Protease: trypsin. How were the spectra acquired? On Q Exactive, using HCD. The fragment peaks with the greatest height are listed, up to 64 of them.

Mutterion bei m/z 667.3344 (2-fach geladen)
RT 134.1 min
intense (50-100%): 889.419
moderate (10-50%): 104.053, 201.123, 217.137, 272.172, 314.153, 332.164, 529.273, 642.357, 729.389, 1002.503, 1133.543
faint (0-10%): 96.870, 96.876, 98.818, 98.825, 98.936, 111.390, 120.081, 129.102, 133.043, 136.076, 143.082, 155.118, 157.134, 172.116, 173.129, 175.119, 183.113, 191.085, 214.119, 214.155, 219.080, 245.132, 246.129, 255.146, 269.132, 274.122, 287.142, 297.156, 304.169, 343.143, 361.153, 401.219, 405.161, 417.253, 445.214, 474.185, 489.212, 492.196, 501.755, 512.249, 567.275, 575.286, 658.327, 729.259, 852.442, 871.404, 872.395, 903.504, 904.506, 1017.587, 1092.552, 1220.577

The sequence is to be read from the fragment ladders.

Precursor m/z = 667.3344, charge = 2+, neutral mass = 1332.654 Da.

y-ion ladder, read starting at the C-terminus, from H2O plus a proton (19.018):
y1 175.119: +156.101 = R
y2 272.172: +97.053 = P
y3 401.219: +129.047 = E
y4 529.273: +128.054 = Q
y5 642.357: +113.084 = L/I
y6 729.389: +87.032 = S
y7 889.419: +160.030 = C(+57.02)
y8 1002.503: +113.084 = L/I
y9 1133.543: +131.040 = M
y10 1220.577: +87.034 = S
MH+ minus the last y ion: 113.08 = L/I

b series | from N-terminus | start H+ (1.007):
b2 201.123: +200.116 = a mass that would fit L/I + S, or T + V
b3 332.164: +131.041 = M

Result: LSMIC[Carbamidomethyl]SIQEPR, 1332.653 Da (calculated). The masses do not tell L from I, so that choice is not read from the ladders.

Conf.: confident, 99%
Interpreted peaks: 104.053 [M immonium], 133.043 [C(cam) immonium], 173.129 [a_2], 175.119 [y_1], 183.113 [b_2-18], 191.085 [int SM-28], 201.123 [b_2], 217.137 [int MI-28], 219.080 [int SM], 245.132 [int MI], 246.129 [int IC[Carbamidomethyl]-28], 255.146 [y_2-17], 272.172 [y_2], 274.122 [int IC[Carbamidomethyl]], 304.169 [a_3], 314.153 [b_3-18], 332.164 [b_3], 343.143 [int IC[Carbamidomethyl]S-18], 361.153 [int IC[Carbamidomethyl]S], 401.219 [y_3], 405.161 [int MIC[Carbamidomethyl]], 445.214 [y_7(2+)], 489.212 [int C[Carbamidomethyl]SIQ], 492.196 [int SMIC[Carbamidomethyl]], 501.755 [y_8(2+)], 512.249 [y_4-17], 529.273 [y_4], 567.275 [y_9(2+)], 642.357 [y_5], 658.327 [precursor-18(2+)], 729.389 [y_6], 871.404 [y_7-18], 872.395 [y_7-17], 889.419 [y_7], 1002.503 [y_8], 1133.543 [y_9], 1220.577 [y_10]